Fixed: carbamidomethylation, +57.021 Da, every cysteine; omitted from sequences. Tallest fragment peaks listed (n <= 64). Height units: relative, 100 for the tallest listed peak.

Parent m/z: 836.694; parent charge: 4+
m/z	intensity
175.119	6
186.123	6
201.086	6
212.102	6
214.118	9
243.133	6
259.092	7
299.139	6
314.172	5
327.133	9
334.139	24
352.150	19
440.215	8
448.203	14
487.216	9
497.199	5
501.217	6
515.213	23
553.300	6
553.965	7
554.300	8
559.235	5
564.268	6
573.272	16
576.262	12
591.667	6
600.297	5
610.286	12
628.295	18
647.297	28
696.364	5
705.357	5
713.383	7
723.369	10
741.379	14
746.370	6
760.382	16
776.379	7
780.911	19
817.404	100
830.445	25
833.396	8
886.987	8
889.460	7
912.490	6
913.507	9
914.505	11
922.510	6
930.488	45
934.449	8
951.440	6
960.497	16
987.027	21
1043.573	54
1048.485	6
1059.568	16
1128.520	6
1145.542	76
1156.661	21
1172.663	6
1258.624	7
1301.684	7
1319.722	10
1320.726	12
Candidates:
1) GKPNKPTNIFYTAQVLAELLPNTSLEDVDR: very likely, 90%
Modifications: none; Chemical formula: C149H239N39O48; Calculated mass: 3342.7460 Da; Explained intensity: 37%; Protein's organism: Aquifex aeolicus
Matched peaks: 175.119 [y1]; 186.123 [b2]; 314.172 [internal LAE]; 487.216 [y4-17]; 553.965 [b15^3+]; 554.300 [b15^3+ 13C]; 564.268 [y10-18^2+]; 573.272 [y10^2+]; 591.667 [b16^3+]; 746.370 [y6]; 780.911 [b14^2+]; 830.445 [b15^2+]; 833.396 [y7]; 886.987 [b16^2+]; 913.507 [b17-18^2+]; 922.510 [b17^2+]; 934.449 [y8]; 987.027 [b18^2+]; 1043.573 [b19^2+]; 1048.485 [y9]; 1128.520 [y10-17]; 1145.542 [y10]; 1258.624 [y11]

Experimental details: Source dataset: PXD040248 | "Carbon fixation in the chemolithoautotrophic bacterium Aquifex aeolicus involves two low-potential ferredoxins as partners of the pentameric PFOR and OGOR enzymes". Source species: Aquifex aeolicus. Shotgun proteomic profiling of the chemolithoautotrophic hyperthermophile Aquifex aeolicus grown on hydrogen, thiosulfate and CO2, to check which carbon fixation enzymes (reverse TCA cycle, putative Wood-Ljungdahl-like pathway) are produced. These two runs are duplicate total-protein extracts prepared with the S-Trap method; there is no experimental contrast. Sample details: strain: VF5; material: cells; medium: SME mineral medium with thiosulfate under H2/CO2; time: late exponential phase; extract: total protein extract (5% SDS), S-Trap digestion. Enzyme: trypsin. Acquired on Q Exactive with HCD.